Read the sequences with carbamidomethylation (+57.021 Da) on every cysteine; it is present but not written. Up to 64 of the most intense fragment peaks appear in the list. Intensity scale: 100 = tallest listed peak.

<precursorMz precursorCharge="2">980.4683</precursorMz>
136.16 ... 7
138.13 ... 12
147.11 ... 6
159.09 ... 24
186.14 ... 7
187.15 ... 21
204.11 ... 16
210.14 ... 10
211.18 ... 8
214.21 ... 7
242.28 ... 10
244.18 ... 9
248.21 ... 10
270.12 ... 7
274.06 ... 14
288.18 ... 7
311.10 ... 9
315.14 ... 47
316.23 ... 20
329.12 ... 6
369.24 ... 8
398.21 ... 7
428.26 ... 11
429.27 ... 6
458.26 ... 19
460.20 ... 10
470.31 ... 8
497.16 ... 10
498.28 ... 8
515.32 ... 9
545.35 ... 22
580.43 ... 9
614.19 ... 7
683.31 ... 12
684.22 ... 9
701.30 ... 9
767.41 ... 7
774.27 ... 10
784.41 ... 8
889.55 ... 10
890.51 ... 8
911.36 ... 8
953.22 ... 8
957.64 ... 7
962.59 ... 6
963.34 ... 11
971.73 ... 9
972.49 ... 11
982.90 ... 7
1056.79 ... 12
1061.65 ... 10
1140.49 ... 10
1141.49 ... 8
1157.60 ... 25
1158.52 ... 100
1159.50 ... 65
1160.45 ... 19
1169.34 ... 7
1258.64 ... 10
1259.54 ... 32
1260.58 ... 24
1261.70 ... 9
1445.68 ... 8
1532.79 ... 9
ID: SVQLSWTPGDDNN[+0.9840]SPITK (confidence 65%); or SVQLSWTPGDDN[+0.9840]NSPITK (confidence 30%)
Localization is not certain.
Source protein: Neuronal cell adhesion molecule (NRCAM, Q92823)
Location: 662-679
Species: Homo sapiens
Ion assignments for the first candidate:
y1: 147.11
b2: 187.15
y2: 248.21
b3: 315.14
b4: 428.26
y4: 458.26
b5-H2O: 497.16
b5: 515.32
y5: 545.35
b6-H2O: 683.31
b6: 701.30
y7 or a7: 774.27
b7-H2O: 784.41
y8: 889.55
prec-H2O 2+: 971.73
y10: 1061.65
y11-H2O: 1140.49
y11: 1158.52
y11 M+1: 1159.50
y12: 1259.54
y12 M+1: 1260.58
y13: 1445.68
y14: 1532.79

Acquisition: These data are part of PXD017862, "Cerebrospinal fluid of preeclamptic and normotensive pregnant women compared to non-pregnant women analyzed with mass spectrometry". The analysed material came from Homo sapiens. Recorded for this sample: material: cerebrospinal fluid; clinical group: non-pregnant. Enzymatic digestion was performed using trypsin. The peptide ions were fragmented by HCD; the mass spectrometer was Orbitrap Fusion Lumos. MS2 resolution: low (0.5 m/z tolerance).